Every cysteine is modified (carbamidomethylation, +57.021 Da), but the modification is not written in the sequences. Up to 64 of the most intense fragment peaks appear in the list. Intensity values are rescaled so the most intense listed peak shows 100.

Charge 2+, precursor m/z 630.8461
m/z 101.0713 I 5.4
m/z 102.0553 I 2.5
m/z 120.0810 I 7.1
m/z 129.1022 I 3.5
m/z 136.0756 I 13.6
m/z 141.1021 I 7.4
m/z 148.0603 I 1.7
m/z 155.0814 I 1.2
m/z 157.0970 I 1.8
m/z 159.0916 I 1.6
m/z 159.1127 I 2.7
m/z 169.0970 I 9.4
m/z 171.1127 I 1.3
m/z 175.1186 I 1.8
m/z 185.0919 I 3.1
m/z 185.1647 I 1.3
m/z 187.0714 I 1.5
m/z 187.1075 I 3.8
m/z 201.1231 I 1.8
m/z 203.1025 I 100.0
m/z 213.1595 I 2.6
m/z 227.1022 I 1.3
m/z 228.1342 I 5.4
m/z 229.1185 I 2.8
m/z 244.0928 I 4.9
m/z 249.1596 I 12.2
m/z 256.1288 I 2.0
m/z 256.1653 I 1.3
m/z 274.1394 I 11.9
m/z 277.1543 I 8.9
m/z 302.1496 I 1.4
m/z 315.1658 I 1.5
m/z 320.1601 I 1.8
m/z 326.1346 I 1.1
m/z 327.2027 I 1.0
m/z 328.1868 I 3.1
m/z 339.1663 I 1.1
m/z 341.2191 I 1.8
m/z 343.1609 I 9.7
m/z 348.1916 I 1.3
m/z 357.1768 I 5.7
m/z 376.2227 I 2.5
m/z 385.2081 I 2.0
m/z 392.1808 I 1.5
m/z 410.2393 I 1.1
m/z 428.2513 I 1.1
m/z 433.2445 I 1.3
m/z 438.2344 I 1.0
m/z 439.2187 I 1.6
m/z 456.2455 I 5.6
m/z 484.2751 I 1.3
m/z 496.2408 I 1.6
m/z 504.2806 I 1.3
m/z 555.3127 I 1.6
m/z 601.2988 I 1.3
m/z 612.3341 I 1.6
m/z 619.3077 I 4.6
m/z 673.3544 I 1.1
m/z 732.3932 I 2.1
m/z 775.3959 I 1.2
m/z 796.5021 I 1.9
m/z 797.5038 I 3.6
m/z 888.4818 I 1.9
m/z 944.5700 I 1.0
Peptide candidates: {"YIVQDLVGVAPS": "confident, 99%"}
PTMs: none
Elemental formula: C58H93N13O18
Monoisotopic mass: 1259.6762 Da
Share of listed intensity explained: 81%
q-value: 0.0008
From protein: Periplasmic binding protein of ABC transporter for natural amino acids (Synpcc7942_1861, Q31M28)
Position in protein: 288-299
Order not shown by the fragments: Y1-I2, V7-G8, P11-S12
Assignments:
mz,ion
203.1025,y2
136.0756,Y immonium
249.1596,a2
274.1394,y3
343.1609,internal VQD
169.0970,internal AP
277.1543,b2
141.1021,internal AP-CO
357.1768,internal QDL
456.2455,internal IVQD
228.1342,internal VQ
101.0713,Q immonium
244.0928,internal QD
619.3077,b5
129.1022,internal VG-CO
328.1868,internal DLV
185.0919,y2-H2O
229.1185,internal DL
213.1595,internal IV
376.2227,b3
732.3932,b6
256.1288,y3-H2O
385.2081,internal DLVG
888.4818,b8
341.2191,internal IVQ
157.0970,internal VG
201.1231,internal DL-CO
504.2806,b4
601.2988,b5-H2O
185.1647,internal IV-CO
256.1653,internal VGV
171.1127,internal VA
327.2027,internal VGVA

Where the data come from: The biological source of the sample is Synechococcus elongatus PCC 7942 = FACHB-805. Sample conditions: strain: PCC 7942; material: isolated thylakoid membranes; genotype: wild type; medium: BG11; treatment: growth light (40 µmol photons m-2 s-1); time: 14 days. Cleavage enzyme: trypsin. The instrument used was Q Exactive.